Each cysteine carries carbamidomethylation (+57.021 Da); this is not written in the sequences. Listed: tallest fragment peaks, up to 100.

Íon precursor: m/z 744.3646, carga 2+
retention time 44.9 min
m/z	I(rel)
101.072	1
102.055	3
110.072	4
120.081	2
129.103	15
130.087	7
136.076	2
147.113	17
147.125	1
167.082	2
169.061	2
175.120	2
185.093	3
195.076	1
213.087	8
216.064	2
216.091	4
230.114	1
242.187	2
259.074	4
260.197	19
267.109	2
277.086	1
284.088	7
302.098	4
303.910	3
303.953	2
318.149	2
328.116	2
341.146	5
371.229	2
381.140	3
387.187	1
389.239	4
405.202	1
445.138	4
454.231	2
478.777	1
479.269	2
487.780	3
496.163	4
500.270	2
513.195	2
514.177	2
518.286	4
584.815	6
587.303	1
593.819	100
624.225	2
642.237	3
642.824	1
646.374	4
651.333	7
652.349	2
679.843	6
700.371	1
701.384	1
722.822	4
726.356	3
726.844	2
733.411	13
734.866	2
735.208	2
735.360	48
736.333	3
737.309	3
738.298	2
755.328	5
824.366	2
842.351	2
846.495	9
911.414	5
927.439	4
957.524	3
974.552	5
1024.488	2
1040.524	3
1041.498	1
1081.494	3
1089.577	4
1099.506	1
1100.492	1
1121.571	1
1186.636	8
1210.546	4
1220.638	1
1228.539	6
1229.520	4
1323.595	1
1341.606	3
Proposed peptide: EGDPDQLSKEELK (99%)
Modifications: none | Calculated monoisotopic mass: 1486.7151 Da | Explained intensity: 80% | Cleavages seen: 12 of 12 | Protein: Protein S100-G (S100g, P97816) | Protein positions: 21-33 | Taxon: Mus musculus
Annotation: 147.113 [y1], 260.197 [y2], 389.239 [y3], 518.286 [y4], 646.374 [y5], 733.411 [y6], 846.495 [y7], 974.552 [y8], 487.780 [y8^2], 1089.577 [y9], 1186.636 [y10], 593.819 [y10^2], 651.333 [y11^2], 679.843 [y12^2], 302.098 [b3], 514.177 [b5], 642.237 [b6], 755.328 [b7], 842.351 [b8], 1228.539 [b11], 1341.606 [b12], 129.103 [y1-H2O], 130.087 [y1-NH3], 242.187 [y2-H2O], 371.229 [y3-H2O], 500.270 [y4-H2O], 957.524 [y8-NH3], 478.777 [y8-H2O^2], 479.269 [y8-NH3^2], 584.815 [y10-H2O^2], 642.824 [y11-NH3^2], 169.061 [b2-H2O], 284.088 [b3-H2O], 381.140 [b4-H2O], 496.163 [b5-H2O], 624.225 [b6-H2O], 737.309 [b7-H2O], 738.298 [b7-NH3], 1081.494 [b10-H2O], 1323.595 [b12-H2O], 102.055 [a1], 735.360 [precursor-H2O^2], 185.093 [internal-DP-CO], 213.087 [internal-DP], 328.116 [internal-DPD], 341.146 [internal-PDQ], 387.187 [internal-KEE], 454.231 [internal-PDQL], 101.072 [Imm-Q]

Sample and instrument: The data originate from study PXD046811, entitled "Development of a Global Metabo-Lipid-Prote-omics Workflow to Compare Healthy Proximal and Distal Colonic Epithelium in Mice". Sample origin: Mus musculus. Conditions of this sample: genotype: wild type; health: healthy. Proteins were subjected to digestion with trypsin. Setup: Q Exactive HF-X, HCD.